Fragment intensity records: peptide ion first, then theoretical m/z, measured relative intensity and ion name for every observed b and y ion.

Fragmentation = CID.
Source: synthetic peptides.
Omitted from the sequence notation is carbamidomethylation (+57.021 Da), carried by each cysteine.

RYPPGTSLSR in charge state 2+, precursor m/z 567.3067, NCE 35
pk 175.1190 7 "y1",
pk 262.1510 2 "y2",
pk 320.1717 23 "b2",
pk 359.1981 5 "y7++",
pk 375.2350 2 "y3",
pk 407.7245 30 "y8++",
pk 417.2245 4 "b3",
pk 462.2671 4 "y4",
pk 480.2509 4 "b9++",
pk 514.2772 4 "b4",
pk 620.3362 5 "y6",
pk 672.3464 7 "b6",
pk 717.3890 12 "y7",
pk 759.3784 12 "b7",
pk 814.4418 100 "y8",
pk 872.4625 20 "b8",
pk 959.4945 27 "b9",
pk 977.5051 64 "y9"

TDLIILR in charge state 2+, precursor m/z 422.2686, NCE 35
pk 175.1190 10 "y1",
pk 217.0819 42 "b2",
pk 288.2030 18 "y2",
pk 314.2312 12 "y5++",
pk 330.1660 49 "b3",
pk 371.7447 2 "y6++",
pk 401.2871 100 "y3",
pk 443.2500 36 "b4",
pk 514.3712 62 "y4",
pk 556.3341 9 "b5",
pk 627.4552 84 "y5",
pk 669.4182 6 "b6",
pk 742.4822 2 "y6"

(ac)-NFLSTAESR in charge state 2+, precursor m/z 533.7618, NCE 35
pk 175.1190 49 "y1",
pk 262.1510 10 "y2",
pk 282.1428 3 "y5++",
pk 304.1292 27 "b2",
pk 382.2009 1 "y7++",
pk 391.1936 25 "y3",
pk 417.2133 44 "b3",
pk 455.7351 22 "y8++",
pk 462.2307 19 "y4",
pk 504.2453 25 "b4",
pk 563.2784 27 "y5",
pk 605.2930 4 "b5",
pk 650.3104 100 "y6",
pk 676.3301 12 "b6",
pk 763.3945 24 "y7",
pk 805.3727 11 "b7",
pk 892.4047 7 "b8",
pk 910.4629 7 "y8"

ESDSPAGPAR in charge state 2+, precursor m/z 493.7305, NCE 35
pk 175.1190 4 "y1",
pk 217.0819 2 "b2",
pk 284.6637 36 "y6++",
pk 328.1797 7 "y7++",
pk 332.1089 2 "b3",
pk 343.2088 25 "y3",
pk 385.6932 1 "y8++",
pk 400.2303 86 "y4",
pk 419.1409 9 "b4",
pk 471.2674 15 "y5",
pk 568.3202 100 "y6",
pk 587.2308 3 "b6",
pk 644.2522 1 "b7",
pk 655.3522 9 "y7",
pk 770.3792 8 "y8",
pk 812.3421 1 "b9"

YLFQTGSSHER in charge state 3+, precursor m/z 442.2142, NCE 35
pk 277.1547 10 "b2",
pk 336.6566 1 "y6++",
pk 387.1805 3 "y7++",
pk 424.2231 2 "b3",
pk 451.2097 1 "y8++",
pk 524.7440 100 "y9++",
pk 581.2860 9 "y10++",
pk 773.3536 2 "y7"

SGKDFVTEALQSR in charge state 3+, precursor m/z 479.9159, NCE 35
pk 175.1190 3 "y1",
pk 195.6084 2 "y3++",
pk 252.1505 7 "y4++",
pk 262.1510 30 "y2",
pk 273.1557 6 "b3",
pk 287.6690 8 "y5++",
pk 317.6634 3 "b6++",
pk 352.1903 10 "y6++",
pk 368.1872 17 "b7++",
pk 388.1827 3 "b4",
pk 390.2096 70 "y3",
pk 402.7141 32 "y7++",
pk 432.7085 33 "b8++",
pk 452.2484 23 "y8++",
pk 468.2271 100 "b9++",
pk 503.2936 73 "y4",
pk 524.7691 28 "b10++",
pk 525.7825 21 "y9++",
pk 535.2511 4 "b5",
pk 574.3307 47 "y5",
pk 583.2960 2 "y10++",
pk 588.7984 22 "b11++",
pk 632.3144 21 "b12++",
pk 634.3195 30 "b6",
pk 647.3435 7 "y11++",
pk 703.3734 14 "y6",
pk 735.3672 9 "b7",
pk 804.4210 6 "y7",
pk 864.4098 7 "b8",
pk 935.4469 8 "b9"

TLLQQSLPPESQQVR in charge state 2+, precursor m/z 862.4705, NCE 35
pk 584.3402 2 "b5",
pk 617.3365 3 "y5",
pk 671.3723 3 "b6",
pk 698.8626 2 "y12++",
pk 755.4046 2 "y13++",
pk 784.4564 25 "b7",
pk 843.4319 3 "y7",
pk 940.4847 100 "y8",
pk 1053.5687 5 "y9",
pk 1107.6045 2 "b10",
pk 1140.6007 6 "y10",
pk 1268.6593 3 "y11",
pk 1549.8220 2 "b14"

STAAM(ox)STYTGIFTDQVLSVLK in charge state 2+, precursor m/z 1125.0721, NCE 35
pk 359.2653 3 "y3",
pk 446.2973 13 "y4",
pk 478.1966 2 "b5",
pk 559.3813 12 "y5",
pk 658.4498 3 "y6",
pk 660.3821 2 "y12++",
pk 786.5084 10 "y7",
pk 829.3397 4 "b8",
pk 901.5353 12 "y8",
pk 930.3873 6 "b9",
pk 959.9952 7 "y17++",
pk 987.4088 3 "b10",
pk 1002.5830 32 "y9",
pk 1031.0322 1 "y19++",
pk 1081.5562 8 "y20++",
pk 1100.4928 25 "b11",
pk 1149.6514 100 "y10",
pk 1247.5613 9 "b12",
pk 1262.7355 20 "y11",
pk 1319.7570 64 "y12",
pk 1348.6089 1 "b13",
pk 1420.8046 69 "y13",
pk 1463.6359 2 "b14",
pk 1583.8679 35 "y14",
pk 1591.6945 2 "b15",
pk 1684.9156 8 "y15",
pk 1690.7629 6 "b16",
pk 1771.9476 18 "y16",
pk 1803.8469 6 "b17",
pk 1890.8790 4 "b18",
pk 1918.9830 2 "y17",
pk 1990.0201 4 "y18"

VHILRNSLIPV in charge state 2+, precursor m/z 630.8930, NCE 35
pk 215.1390 31 "y2",
pk 237.1346 1 "b2",
pk 328.2231 4 "y3",
pk 350.2187 2 "b3",
pk 399.7452 3 "y7++",
pk 456.2873 2 "y8++",
pk 463.3027 1 "b4",
pk 467.2851 10 "b8++",
pk 512.8293 3 "y9++",
pk 523.8271 40 "b9++",
pk 528.3392 1 "y5",
pk 572.3535 28 "b10++",
pk 581.3588 9 "y10++",
pk 619.4039 2 "b5",
pk 798.4832 1 "y7",
pk 911.5673 2 "y8",
pk 933.5629 8 "b8",
pk 1024.6514 3 "y9",
pk 1046.6470 100 "b9"

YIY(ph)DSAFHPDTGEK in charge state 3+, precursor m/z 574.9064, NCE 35
pk 277.1547 8 "b2",
pk 323.6558 2 "y6++",
pk 333.1768 2 "y3",
pk 392.1852 5 "y7++",
pk 434.2245 13 "y4",
pk 465.7194 4 "y8++",
pk 501.2380 5 "y9++",
pk 520.1843 22 "b3",
pk 539.2075 22 "b8++",
pk 544.7540 13 "y10++",
pk 549.2515 6 "y5",
pk 602.2675 5 "y11++",
pk 635.2112 5 "b4",
pk 645.2474 7 "b10++",
pk 646.3043 26 "y6",
pk 722.2433 2 "b5",
pk 723.7823 100 "y12++",
pk 724.2819 41 "b12++",
pk 780.3243 18 "y13++",
pk 783.3632 5 "y7",
pk 788.8032 6 "b13++",
pk 793.2804 4 "b6",
pk 930.4316 3 "y8",
pk 940.3488 3 "b7",
pk 1001.4687 2 "y9",
pk 1077.4077 1 "b8"

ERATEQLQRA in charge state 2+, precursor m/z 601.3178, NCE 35
pk 246.1561 2 "y2",
pk 286.1510 7 "b2",
pk 357.1881 4 "b3",
pk 374.2146 6 "y3",
pk 414.7141 3 "b7++",
pk 423.2274 2 "y7++",
pk 458.2358 4 "b4",
pk 487.2987 7 "y4",
pk 536.7965 100 "y9++",
pk 556.7940 19 "b9++",
pk 587.2784 12 "b5",
pk 615.3573 19 "y5",
pk 715.3369 7 "b6",
pk 744.3999 5 "y6",
pk 828.4210 7 "b7",
pk 845.4476 6 "y7",
pk 916.4847 14 "y8",
pk 956.4796 7 "b8"